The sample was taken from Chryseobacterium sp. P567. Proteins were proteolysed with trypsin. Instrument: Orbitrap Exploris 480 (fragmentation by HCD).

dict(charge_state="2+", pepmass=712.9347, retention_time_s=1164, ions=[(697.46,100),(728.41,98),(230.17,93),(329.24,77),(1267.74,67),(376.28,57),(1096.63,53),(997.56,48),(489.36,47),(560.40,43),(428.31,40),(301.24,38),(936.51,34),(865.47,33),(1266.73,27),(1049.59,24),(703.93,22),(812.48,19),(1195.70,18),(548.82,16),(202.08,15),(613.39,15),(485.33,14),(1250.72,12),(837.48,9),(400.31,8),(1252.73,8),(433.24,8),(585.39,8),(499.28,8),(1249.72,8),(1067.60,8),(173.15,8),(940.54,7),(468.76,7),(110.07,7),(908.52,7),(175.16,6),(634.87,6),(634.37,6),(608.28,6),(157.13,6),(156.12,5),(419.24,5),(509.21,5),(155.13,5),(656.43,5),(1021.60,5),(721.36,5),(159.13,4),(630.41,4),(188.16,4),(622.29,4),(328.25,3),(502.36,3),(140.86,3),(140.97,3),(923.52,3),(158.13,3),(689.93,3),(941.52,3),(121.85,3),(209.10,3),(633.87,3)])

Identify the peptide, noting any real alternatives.
(tmt)-VVGQDHALK(tmt)
Confidence: 0.99

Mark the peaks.
y1 +K(tmt)	376.28
y2 +L	489.36
y3 +A	560.40
y4 +H	697.46
y5 +D	812.48
y6 +Q	940.54
y7 +G	997.56
y7++	499.28
y8 +V	1096.63
y8++	548.82
b1 +(tmt)-V	329.24
b2 +V	428.31
b3 +G	485.33
b4 +Q	613.39
b5 +D	728.41
b6 +H	865.47
b6++	433.24
b7 +A	936.51
b7++	468.76
b8 +L	1049.59
y6-NH3	923.52
a1	301.24
a2	400.31
a4	585.39
a6	837.48
a7	908.52
a8	1021.60
precursor-H2O++	703.93
int. HA	209.10
Imm-H	110.07
intact tag	230.17